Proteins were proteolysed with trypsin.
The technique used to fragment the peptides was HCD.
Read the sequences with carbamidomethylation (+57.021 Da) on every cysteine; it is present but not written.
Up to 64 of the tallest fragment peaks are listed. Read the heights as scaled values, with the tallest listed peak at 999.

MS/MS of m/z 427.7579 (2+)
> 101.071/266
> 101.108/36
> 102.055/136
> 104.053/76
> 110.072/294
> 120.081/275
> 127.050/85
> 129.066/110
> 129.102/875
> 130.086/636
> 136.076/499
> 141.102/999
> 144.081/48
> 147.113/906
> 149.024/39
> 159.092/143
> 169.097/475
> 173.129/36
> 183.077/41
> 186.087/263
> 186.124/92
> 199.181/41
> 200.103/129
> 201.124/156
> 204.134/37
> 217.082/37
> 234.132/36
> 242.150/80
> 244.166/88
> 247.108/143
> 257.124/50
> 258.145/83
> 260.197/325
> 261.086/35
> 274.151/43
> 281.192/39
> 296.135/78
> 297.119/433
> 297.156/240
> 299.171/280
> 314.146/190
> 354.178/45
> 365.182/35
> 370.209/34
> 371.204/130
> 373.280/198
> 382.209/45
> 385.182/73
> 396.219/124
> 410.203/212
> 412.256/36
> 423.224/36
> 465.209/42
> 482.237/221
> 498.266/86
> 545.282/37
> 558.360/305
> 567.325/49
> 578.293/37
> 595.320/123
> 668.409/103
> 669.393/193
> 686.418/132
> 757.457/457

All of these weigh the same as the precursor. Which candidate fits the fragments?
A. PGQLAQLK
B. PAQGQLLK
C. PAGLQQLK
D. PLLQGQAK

PAQGQLLK, labeled B. How many b and y ions does each candidate match? 5 for A, 11 for B, 6 for C and 2 for D.

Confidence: very high, 99%
Peak identities:
m/z 147.113: y1
m/z 260.197: y2
m/z 373.280: y3
m/z 558.360: y5
m/z 686.418: y6
m/z 757.457: y7
m/z 169.097: b2
m/z 297.156: b3
m/z 354.178: b4
m/z 482.237: b5
m/z 595.320: b6
m/z 129.102: y1-H2O
m/z 130.086: y1-NH3
m/z 669.393: y6-NH3
m/z 465.209: b5-NH3
m/z 578.293: b6-NH3
m/z 141.102: a2
m/z 567.325: a6
m/z 186.087: int. QG
m/z 200.103: int. AQ
m/z 242.150: int. QL
m/z 257.124: int. AQG
m/z 299.171: int. GQL
m/z 314.146: int. QGQ
m/z 385.182: int. AQGQ
m/z 412.256: int. GQLL
m/z 101.071: immonium Q
m/z 101.108: immonium K